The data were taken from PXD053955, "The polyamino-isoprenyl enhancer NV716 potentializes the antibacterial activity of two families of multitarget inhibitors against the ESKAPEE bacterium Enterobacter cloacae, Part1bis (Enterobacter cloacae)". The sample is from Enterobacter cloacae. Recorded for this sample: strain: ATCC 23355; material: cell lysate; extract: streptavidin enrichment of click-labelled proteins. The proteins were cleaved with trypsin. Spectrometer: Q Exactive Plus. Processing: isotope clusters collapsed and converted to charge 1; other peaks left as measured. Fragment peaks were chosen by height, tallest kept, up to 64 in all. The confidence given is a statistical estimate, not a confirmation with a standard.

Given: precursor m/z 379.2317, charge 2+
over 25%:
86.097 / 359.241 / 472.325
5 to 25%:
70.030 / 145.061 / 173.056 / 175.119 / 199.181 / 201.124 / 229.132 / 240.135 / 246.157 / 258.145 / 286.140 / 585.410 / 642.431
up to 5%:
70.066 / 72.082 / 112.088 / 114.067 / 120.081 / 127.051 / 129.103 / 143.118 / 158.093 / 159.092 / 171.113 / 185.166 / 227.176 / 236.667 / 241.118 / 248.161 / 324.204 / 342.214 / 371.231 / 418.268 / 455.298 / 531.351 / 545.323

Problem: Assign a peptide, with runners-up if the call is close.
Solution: N(+0.98)GLLLAR
Match probability: 0.99

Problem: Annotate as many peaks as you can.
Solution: 175.12 y1, 246.16 y2, 359.24 y3, 472.33 y4, 236.67 y4 2+, 585.41 y5, 642.43 y6, 173.06 b2, 286.14 b3, 158.09 y1-NH3, 229.13 y2-NH3, 342.21 y3-NH3, 455.30 y4-NH3, 145.06 a2, 258.15 a3, 143.12 internal-GL-CO, 171.11 internal-GL, 199.18 internal-LL-CO, 227.18 internal-LL, 86.10 immonium L/I, 112.09 immonium R-NH3

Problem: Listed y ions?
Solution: y1, y2, y3, y4, y5 and y6.